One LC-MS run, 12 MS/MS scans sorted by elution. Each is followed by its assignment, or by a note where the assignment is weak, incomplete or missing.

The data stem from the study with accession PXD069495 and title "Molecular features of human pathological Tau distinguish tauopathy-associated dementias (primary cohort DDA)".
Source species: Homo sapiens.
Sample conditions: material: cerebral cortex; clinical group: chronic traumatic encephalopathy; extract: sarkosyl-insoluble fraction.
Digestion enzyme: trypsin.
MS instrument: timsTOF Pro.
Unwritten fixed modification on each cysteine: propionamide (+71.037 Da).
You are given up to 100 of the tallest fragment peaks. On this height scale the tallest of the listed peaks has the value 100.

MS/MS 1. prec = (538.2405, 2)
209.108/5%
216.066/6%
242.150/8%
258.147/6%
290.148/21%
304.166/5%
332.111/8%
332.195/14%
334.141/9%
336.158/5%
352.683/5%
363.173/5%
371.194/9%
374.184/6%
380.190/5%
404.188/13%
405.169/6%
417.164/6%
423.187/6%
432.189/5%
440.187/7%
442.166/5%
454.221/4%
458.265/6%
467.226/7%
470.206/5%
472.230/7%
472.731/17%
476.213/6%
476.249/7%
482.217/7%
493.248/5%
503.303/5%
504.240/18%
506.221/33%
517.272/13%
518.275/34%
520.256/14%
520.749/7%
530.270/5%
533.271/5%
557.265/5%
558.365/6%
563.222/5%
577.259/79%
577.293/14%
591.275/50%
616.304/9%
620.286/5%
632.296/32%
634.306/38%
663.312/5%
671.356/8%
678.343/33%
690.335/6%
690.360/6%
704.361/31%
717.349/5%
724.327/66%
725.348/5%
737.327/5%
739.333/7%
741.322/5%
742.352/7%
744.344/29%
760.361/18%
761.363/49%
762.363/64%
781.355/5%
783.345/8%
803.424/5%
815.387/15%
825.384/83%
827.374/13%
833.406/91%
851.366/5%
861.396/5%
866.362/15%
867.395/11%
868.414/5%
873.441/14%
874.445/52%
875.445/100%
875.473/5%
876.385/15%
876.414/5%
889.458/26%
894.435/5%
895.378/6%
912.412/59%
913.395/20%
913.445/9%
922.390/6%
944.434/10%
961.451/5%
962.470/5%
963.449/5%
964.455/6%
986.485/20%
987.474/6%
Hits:
* YSTFATDDR, probability 0.99
Monoisotopic mass: 1074.4618 Da; Peptide ends: one end was not made by the enzyme
Fragment assignments: 290.148 y2, 332.111 int TDD, 334.141 b3-H2O, 336.158 int STF, 404.188 y7-H2O 2+, 405.169 y3, 506.221 y4, 577.259 y5, 724.327 y6, 825.384 y7, 895.378 y8-NH3, 912.412 y8

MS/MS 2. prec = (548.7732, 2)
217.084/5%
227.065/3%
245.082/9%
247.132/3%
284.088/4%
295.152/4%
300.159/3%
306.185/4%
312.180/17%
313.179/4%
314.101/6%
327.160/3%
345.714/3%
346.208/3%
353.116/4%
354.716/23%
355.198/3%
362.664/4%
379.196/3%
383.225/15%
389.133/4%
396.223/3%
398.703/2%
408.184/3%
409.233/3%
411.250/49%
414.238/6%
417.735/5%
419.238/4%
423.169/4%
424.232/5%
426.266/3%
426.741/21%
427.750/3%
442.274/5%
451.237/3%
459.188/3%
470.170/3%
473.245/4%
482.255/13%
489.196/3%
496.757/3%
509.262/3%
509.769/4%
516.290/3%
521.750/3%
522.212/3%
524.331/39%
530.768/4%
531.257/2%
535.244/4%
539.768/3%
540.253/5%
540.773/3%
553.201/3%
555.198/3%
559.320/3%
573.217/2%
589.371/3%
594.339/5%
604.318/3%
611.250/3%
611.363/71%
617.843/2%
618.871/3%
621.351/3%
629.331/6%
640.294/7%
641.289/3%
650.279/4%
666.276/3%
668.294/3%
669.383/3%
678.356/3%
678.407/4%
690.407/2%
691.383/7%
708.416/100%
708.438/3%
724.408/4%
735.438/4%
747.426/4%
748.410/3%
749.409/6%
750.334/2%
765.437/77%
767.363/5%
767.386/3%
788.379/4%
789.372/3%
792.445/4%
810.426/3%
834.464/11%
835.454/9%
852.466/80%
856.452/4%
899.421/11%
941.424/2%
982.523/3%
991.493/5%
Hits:
* DESGPSIVHR, probability 0.99
Monoisotopic mass: 1095.5309 Da; Peptide ends: one end was not made by the enzyme
Fragment assignments: 217.084 a2, 227.065 b2-H2O, 295.152 y2-NH3, 306.185 y5 2+, 312.180 y2, 314.101 b3-H2O, 354.716 y6 2+, 355.198 int GPSI, 383.225 y7 2+, 389.133 b4, 411.250 y3, 417.735 y8-H2O 2+, 426.741 y8 2+, 482.255 y9-H2O 2+, 524.331 y4, 539.768 p-H2O 2+, 540.253 p-NH3 2+, 555.198 b6-H2O, 573.217 b6, 594.339 y5-NH3, 611.363 y5, 668.294 b7-H2O, 690.407 y6-H2O, 691.383 y6-NH3, 708.416 y6, 747.426 y7-H2O, 748.410 y7-NH3, 765.437 y7, 767.363 b8-H2O, 834.464 y8-H2O, 835.454 y8-NH3, 852.466 y8

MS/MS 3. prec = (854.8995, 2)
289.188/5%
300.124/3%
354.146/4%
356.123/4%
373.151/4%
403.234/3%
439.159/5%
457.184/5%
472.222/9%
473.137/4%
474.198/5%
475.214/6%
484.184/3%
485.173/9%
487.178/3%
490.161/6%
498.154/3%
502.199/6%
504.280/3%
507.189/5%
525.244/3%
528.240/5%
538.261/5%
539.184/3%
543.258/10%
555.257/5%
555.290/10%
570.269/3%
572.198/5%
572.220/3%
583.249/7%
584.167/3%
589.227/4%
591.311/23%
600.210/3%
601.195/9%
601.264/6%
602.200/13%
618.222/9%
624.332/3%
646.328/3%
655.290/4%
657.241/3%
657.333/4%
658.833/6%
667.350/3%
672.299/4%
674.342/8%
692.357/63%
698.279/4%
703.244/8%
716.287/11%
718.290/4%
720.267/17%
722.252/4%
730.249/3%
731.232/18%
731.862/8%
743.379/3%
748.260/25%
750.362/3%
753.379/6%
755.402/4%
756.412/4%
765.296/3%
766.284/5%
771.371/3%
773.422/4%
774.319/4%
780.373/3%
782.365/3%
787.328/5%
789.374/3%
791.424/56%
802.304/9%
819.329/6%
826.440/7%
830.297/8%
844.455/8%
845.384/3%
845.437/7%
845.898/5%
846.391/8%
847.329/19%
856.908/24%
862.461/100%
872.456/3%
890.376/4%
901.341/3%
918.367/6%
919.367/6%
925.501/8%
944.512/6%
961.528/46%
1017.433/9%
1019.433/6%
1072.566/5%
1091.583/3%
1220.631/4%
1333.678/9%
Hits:
* MDENE(-18.01)FVAVTSTNAAK, probability 0.90
Monoisotopic mass: 1707.7774 Da
Fragment assignments: 289.188 y3, 373.151 int NE(-18.01)F, 403.234 y4, 472.222 int NE(-18.01)FV, 473.137 b4-NH3, 490.161 b4, 504.280 y5, 584.167 b5-NH3, 591.311 y6, 601.195 b5, 658.833 y13-NH3 2+, 667.350 y13 2+, 674.342 y7-H2O, 692.357 y7, 720.267 a6, 730.249 b6-H2O, 731.232 b6-NH3, 731.862 y14 2+, 748.260 b6, 773.422 y8-H2O, 780.373 y15-H2O 2+, 789.374 y15 2+, 791.424 y8, 819.329 a7, 830.297 b7-NH3, 844.455 y9-H2O, 845.437 y9-NH3, 845.898 p-H2O 2+, 846.391 p-NH3 2+, 847.329 b7, 862.461 y9, 890.376 a8, 901.341 b8-NH3, 918.367 b8, 919.367 b8 isotope, 944.512 y10-NH3, 961.528 y10, 1017.433 b9, 1091.583 y11-NH3, 1333.678 y13

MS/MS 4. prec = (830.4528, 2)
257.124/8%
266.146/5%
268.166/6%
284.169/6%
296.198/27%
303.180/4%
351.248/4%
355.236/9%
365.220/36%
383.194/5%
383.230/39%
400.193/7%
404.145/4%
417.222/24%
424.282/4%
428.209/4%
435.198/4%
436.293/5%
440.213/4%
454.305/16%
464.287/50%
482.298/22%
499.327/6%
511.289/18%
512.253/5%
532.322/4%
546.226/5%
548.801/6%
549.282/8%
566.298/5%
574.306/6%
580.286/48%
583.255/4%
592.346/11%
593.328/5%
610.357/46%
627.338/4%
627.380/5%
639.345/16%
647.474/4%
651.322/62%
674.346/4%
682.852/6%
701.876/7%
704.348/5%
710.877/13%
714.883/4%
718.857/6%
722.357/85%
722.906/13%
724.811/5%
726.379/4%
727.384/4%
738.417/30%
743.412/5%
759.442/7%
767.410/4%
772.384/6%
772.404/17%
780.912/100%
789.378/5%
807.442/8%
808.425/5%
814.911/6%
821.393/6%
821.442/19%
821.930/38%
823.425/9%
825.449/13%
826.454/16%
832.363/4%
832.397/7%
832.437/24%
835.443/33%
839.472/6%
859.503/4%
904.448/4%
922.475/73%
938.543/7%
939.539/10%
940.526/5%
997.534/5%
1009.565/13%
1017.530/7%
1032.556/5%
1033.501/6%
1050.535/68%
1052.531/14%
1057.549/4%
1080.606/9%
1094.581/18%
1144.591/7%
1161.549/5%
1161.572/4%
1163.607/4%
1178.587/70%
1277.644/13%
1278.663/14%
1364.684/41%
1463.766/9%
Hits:
* VPVSVQQSLAAYNQR, probability 0.99
Monoisotopic mass: 1658.8740 Da; Peptide ends: one end was not made by the enzyme
Fragment assignments: 257.124 int QQ, 296.198 b3, 303.180 y2, 355.236 a4, 365.220 b4-H2O, 383.230 b4, 400.193 y3-NH3, 417.222 y3, 454.305 a5, 464.287 b5-H2O, 482.298 b5, 511.289 int PVSVQ, 580.286 y4, 592.346 b6-H2O, 593.328 b6-NH3, 610.357 b6, 639.345 int PVSVQQ, 651.322 y5, 682.852 y12 2+, 722.357 y6, 738.417 b7, 772.404 y14-NH3 2+, 780.912 y14 2+, 807.442 b8-H2O, 808.425 b8-NH3, 821.442 p-H2O 2+, 821.930 p-NH3 2+, 825.449 b8, 835.443 y7, 922.475 y8, 1009.565 b10, 1033.501 y9-NH3, 1050.535 y9, 1080.606 b11, 1161.572 y10-NH3, 1178.587 y10, 1364.684 y12, 1463.766 y13

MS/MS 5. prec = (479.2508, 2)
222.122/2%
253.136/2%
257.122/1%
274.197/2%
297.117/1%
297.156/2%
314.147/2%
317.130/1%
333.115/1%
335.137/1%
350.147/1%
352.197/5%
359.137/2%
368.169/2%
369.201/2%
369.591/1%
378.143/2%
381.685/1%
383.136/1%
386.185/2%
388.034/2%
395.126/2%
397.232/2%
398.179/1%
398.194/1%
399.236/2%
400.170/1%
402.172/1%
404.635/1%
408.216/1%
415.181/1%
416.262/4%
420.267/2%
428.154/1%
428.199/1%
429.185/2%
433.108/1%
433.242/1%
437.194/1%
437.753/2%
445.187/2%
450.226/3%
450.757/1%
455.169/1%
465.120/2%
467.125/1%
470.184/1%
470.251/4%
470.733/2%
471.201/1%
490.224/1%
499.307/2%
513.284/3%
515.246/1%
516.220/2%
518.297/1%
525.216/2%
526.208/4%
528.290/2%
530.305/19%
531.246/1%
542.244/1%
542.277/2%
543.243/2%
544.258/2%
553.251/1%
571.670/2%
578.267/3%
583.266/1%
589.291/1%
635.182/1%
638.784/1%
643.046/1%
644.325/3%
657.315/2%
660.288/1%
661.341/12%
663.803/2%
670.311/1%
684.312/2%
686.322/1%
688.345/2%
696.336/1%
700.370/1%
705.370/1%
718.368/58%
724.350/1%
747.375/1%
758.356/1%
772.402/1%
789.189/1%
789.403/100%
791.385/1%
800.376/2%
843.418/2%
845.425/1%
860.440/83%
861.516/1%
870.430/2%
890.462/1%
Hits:
* PAAGMNAAVR, probability 0.99
Monoisotopic mass: 956.4862 Da; Peptide ends: one end was not made by the enzyme
Fragment assignments: 222.122 b3-H2O, 297.156 b4, 317.130 int MNA, 399.236 y4-NH3, 416.262 y4, 428.199 b5, 470.251 p-H2O 2+, 470.733 p-NH3 2+, 513.284 y5-NH3, 525.216 b6-NH3, 530.305 y5, 542.244 b6, 644.325 y6-NH3, 661.341 y6, 684.312 b8, 718.368 y7, 789.403 y8, 843.418 y9-NH3, 860.440 y9

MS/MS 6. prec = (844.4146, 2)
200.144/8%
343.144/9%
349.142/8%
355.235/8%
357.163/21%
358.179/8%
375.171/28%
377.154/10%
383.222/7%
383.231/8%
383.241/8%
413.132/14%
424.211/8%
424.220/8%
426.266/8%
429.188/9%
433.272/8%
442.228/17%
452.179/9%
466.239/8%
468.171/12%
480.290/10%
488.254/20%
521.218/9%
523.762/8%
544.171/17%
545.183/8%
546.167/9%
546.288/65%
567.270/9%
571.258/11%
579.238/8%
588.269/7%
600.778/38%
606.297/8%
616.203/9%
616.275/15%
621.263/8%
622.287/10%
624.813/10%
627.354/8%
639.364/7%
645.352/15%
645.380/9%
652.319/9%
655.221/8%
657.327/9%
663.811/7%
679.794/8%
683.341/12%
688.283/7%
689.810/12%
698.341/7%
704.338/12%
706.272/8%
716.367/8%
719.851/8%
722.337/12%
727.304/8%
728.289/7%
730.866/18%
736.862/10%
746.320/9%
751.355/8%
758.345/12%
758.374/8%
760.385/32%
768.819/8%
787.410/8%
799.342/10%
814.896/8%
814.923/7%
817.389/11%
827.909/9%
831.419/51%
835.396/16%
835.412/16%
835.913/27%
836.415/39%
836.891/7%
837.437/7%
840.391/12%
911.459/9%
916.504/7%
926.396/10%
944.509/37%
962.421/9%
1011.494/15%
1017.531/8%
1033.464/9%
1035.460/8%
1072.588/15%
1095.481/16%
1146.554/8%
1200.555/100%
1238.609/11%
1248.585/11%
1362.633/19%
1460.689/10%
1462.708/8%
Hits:
* QVVDCQLADVN(+0.98)NIGK, probability 0.50
* QVVDCQLADVNN(+0.98)IGK, probability 0.45
Fragment assignments (top candidate): 424.220 b4-H2O, 442.228 b4, 546.288 y5, 616.275 b5, 645.352 y6, 722.337 y13-NH3 2+, 727.304 b6-NH3, 730.866 y13 2+, 760.385 y7, 831.419 y8, 835.412 p-H2O 2+, 835.913 p-NH3 2+, 836.415 p-NH3 2+ isotope, 840.391 b7-NH3, 944.509 y9, 1460.689 y13

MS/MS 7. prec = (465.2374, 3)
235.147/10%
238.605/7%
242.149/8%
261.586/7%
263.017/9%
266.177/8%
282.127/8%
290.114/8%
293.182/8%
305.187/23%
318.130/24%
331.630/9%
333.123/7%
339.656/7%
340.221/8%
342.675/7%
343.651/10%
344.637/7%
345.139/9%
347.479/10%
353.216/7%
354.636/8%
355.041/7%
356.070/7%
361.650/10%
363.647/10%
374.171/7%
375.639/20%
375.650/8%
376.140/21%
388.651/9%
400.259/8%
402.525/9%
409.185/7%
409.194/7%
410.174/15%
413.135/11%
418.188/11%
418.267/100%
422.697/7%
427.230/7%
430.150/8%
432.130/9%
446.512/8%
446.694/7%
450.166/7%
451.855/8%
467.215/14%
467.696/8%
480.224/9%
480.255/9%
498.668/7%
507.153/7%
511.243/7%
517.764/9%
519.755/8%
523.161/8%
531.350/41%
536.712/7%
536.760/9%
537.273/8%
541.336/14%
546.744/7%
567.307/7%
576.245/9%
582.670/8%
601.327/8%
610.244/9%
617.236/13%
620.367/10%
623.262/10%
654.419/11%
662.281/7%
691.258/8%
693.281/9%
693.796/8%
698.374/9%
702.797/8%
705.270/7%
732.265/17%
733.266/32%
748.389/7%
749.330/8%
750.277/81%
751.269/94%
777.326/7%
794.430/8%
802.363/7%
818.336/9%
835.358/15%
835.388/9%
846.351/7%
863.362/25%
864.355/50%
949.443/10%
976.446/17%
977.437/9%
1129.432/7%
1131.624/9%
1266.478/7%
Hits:
* DLKPENLLLASK with an iron(III) ion in place of three protons (+52.911 Da); the site is not settled, probability 0.40
* something unlisted, probability 0.60
Fragment assignments: 266.177 y5 2+, 305.187 y3, 375.639 b6 2+, 400.259 y4-H2O, 418.267 y4, 531.350 y5, 536.760 b9-NH3 2+, 732.265 b6-H2O, 750.277 b6, 835.358 a7, 863.362 b7, 976.446 b8

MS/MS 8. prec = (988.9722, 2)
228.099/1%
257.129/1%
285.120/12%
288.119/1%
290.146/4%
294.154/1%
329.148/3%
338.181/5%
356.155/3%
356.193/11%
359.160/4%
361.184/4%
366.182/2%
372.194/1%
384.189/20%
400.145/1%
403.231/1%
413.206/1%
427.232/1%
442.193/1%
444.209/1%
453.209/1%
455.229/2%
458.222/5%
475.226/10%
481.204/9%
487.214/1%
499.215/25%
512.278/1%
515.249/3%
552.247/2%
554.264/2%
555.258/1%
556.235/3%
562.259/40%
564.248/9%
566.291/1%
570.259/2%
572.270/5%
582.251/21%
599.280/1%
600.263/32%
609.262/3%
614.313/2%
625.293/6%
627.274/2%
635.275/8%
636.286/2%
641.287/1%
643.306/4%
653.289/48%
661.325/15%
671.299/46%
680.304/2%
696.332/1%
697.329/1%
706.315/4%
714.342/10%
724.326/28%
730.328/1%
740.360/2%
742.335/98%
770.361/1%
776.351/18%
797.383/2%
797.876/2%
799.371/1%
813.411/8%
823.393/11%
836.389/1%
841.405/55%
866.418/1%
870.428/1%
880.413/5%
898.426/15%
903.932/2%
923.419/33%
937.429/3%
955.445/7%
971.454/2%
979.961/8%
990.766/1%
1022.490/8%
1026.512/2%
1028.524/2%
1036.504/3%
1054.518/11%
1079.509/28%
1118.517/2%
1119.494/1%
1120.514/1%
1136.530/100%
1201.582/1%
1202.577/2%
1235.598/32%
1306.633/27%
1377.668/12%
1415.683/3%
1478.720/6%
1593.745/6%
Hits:
* GTGGVDT(-18.01)AAVGSVFDVSNADR, probability 0.35
* GTGGVDTAAVGS(-18.01)VFDVSNADR, probability 0.30
* GTGGVDTAAVS(-18.01)GVFDVSNADR, probability 0.20
* something unlisted, probability 0.15
Fragment assignments (top candidate): 290.146 y2, 361.184 y3, 372.194 b5, 475.226 y4, 487.214 b6, 552.247 b7-H2O, 555.258 y10 2+, 562.259 y5, 570.259 b7, 641.287 b8, 643.306 y6-H2O, 661.325 y6, 776.351 y7, 923.419 y8, 937.429 b12-H2O, 955.445 b12, 979.961 p-H2O 2+, 1022.490 y9, 1036.504 b13-H2O, 1054.518 b13, 1201.582 b14, 1415.683 b16

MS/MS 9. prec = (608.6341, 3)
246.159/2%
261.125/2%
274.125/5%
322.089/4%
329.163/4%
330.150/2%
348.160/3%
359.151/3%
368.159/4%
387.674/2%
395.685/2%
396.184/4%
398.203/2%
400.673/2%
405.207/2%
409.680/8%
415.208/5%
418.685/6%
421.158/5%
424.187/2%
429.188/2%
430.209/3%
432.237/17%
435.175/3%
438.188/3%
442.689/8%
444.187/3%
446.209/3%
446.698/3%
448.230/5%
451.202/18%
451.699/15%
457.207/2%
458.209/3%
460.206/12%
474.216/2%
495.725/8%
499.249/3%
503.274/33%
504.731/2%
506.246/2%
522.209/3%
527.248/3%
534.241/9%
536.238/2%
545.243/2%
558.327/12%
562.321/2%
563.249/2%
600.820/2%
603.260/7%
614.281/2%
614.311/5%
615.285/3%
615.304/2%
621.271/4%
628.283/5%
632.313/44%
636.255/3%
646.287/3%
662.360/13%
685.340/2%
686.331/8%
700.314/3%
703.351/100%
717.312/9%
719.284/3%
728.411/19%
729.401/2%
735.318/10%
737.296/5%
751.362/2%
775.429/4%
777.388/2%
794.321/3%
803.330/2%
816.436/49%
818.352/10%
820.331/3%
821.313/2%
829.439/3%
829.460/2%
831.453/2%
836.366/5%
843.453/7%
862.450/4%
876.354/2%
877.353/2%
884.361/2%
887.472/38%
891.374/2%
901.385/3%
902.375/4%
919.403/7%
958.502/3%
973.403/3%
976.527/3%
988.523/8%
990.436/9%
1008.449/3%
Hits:
* VCM(+15.99)LSNTTAIAEAWAR, probability 0.99
Monoisotopic mass: 1822.8706 Da; Peptide ends: one end was not made by the enzyme
Fragment assignments: 246.159 y2, 261.125 int M(+15.99)L, 274.125 b2, 322.089 int CM(+15.99), 329.163 int AWA, 330.150 int M(+15.99)LS-H2O, 348.160 int M(+15.99)LS, 415.208 y3-NH3, 421.158 b3, 432.237 y3, 435.175 int CM(+15.99)L, 503.274 y4, 506.246 a4, 522.209 int CM(+15.99)LS, 534.241 b4, 603.260 b5-H2O, 614.311 y5-H2O, 615.285 y5-NH3, 621.271 b5, 632.313 y5, 685.340 y6-H2O, 686.331 y6-NH3, 703.351 y6, 717.312 b6-H2O, 735.318 b6, 816.436 y7, 818.352 b7-H2O, 836.366 b7, 887.472 y8, 919.403 b8-H2O, 988.523 y9, 990.436 b9-H2O, 1008.449 b9

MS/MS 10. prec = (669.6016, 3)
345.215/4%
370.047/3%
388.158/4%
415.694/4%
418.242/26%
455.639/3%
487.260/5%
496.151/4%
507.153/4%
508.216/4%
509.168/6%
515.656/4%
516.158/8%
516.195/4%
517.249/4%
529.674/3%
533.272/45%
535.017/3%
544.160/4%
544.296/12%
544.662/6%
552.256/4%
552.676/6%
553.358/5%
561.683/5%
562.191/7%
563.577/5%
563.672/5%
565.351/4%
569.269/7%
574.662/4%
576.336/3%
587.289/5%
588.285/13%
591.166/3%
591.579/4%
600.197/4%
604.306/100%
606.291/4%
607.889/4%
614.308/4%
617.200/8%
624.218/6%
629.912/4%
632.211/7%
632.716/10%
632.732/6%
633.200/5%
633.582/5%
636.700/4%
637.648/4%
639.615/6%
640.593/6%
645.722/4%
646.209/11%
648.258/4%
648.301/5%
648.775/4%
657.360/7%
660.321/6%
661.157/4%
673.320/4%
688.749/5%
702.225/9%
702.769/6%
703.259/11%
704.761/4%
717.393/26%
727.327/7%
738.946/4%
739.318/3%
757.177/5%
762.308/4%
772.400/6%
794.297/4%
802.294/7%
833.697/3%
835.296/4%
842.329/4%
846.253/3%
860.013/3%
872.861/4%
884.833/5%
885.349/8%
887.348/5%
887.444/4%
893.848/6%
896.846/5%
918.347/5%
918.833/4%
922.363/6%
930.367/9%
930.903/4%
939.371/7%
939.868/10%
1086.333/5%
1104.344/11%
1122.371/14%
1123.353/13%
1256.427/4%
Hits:
* FSGLDQCDGGWLADGSVR with an iron(III) ion in place of three protons (+52.911 Da) (unlocalised), probability 0.40
* something unlisted, probability 0.60
Fragment assignments: 418.242 y4, 533.272 y5, 604.306 y6, 648.301 b6, 717.393 y7, 930.367 y17 2+

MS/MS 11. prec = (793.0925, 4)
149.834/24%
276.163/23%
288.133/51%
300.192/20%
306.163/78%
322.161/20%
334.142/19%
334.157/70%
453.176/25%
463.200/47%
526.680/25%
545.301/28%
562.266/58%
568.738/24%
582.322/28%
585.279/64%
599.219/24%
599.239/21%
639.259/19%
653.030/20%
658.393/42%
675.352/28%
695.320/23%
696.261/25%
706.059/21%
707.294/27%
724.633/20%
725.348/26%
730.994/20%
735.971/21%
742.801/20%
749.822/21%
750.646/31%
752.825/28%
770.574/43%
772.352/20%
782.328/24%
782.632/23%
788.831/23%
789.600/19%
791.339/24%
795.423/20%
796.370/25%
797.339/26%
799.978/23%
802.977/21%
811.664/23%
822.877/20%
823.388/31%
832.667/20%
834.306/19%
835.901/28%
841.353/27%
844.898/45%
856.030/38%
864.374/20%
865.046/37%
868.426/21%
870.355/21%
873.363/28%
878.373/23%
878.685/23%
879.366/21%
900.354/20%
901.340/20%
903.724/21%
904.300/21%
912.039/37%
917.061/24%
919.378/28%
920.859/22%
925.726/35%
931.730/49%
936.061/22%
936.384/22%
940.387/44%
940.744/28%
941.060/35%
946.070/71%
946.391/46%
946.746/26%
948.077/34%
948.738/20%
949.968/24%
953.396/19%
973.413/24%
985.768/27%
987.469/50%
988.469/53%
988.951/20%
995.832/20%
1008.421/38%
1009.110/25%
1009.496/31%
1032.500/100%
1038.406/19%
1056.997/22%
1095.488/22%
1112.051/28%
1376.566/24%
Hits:
* FWEVISDEHGIDPTGTYHGDSDLQLER with an iron(III) ion in place of three protons (+52.911 Da) (unlocalised), probability 0.40
* something unlisted, probability 0.60
Fragment assignments: 300.192 int VIS, 306.163 a2, 334.157 b2, 463.200 b3, 545.301 y4, 562.266 b4, 585.279 y10 2+, 658.393 y5, 675.352 b5, 788.831 p-NH3 4+, 796.370 y14 2+, 835.901 y15-H2O 2+, 844.898 y15 2+, 919.378 b16 2+, 946.070 y25 3+, 987.469 y18 2+, 1032.500 y9

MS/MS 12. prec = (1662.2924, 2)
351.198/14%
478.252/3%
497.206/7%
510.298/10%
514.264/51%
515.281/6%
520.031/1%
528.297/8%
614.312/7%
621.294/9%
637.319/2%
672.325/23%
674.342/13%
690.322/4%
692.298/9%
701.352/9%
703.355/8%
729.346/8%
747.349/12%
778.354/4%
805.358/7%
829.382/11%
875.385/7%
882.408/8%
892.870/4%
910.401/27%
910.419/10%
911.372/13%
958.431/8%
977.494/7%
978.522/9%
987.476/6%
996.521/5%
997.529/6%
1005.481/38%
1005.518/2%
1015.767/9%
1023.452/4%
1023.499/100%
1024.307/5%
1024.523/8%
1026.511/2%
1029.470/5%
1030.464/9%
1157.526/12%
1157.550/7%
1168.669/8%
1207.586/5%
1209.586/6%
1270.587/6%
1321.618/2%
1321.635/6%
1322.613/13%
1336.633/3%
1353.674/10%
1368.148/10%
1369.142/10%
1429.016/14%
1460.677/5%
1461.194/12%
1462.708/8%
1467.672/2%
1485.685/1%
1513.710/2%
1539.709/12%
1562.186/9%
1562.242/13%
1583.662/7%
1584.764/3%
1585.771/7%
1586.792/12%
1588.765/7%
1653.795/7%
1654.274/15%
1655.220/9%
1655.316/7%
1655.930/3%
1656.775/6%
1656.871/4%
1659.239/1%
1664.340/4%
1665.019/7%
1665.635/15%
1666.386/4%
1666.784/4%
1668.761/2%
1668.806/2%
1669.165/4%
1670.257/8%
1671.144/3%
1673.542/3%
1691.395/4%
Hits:
* SLTTGETGYIPSN(+0.98)YVAPVDSIQAEEWYFGK, probability 0.95
Monoisotopic mass: 3322.5558 Da
Fragment assignments: 351.198 y3, 514.264 y4, 672.325 b7-H2O, 690.322 b7, 729.346 b8-H2O, 747.349 b8, 829.382 y6, 910.419 b9, 958.431 y7, 1005.481 b10-H2O, 1023.499 b10, 1029.470 y8, 1157.526 y9, 1207.586 b12, 1270.587 y10, 1322.613 b13, 1368.148 y24 2+, 1461.194 y26 2+, 1467.672 b14-H2O, 1485.685 b14, 1562.242 y28 2+, 1584.764 b15, 1653.795 p-NH3 2+, 1668.806 y14